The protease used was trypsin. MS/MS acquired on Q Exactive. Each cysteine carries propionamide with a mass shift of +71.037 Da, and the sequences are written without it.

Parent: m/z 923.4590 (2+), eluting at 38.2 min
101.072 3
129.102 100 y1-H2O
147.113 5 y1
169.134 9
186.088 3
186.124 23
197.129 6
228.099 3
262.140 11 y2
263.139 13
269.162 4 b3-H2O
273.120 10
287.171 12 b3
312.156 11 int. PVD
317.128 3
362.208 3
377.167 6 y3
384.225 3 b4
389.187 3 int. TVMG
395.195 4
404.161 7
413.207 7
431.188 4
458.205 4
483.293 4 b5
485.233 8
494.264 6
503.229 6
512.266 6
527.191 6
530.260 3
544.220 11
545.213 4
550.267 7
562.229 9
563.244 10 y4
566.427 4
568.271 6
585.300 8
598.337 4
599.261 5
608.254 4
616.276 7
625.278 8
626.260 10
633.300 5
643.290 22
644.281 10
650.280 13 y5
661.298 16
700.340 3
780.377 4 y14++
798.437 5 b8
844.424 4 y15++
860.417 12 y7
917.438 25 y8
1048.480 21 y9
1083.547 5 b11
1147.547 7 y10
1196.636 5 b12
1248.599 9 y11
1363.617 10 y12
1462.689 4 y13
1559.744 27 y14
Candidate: TGKPVDTVMGPLSWDDK
Conf.: 99%
Formula: C81H128N20O27S | Theoretical neutral mass: 1844.8978 Da | Error: +3.0 ppm | Matched intensity: 53% | Bond coverage: 15 of 16 | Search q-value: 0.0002 | Measured neutral mass: 1844.903 Da | Order not shown by the fragments: T1-G2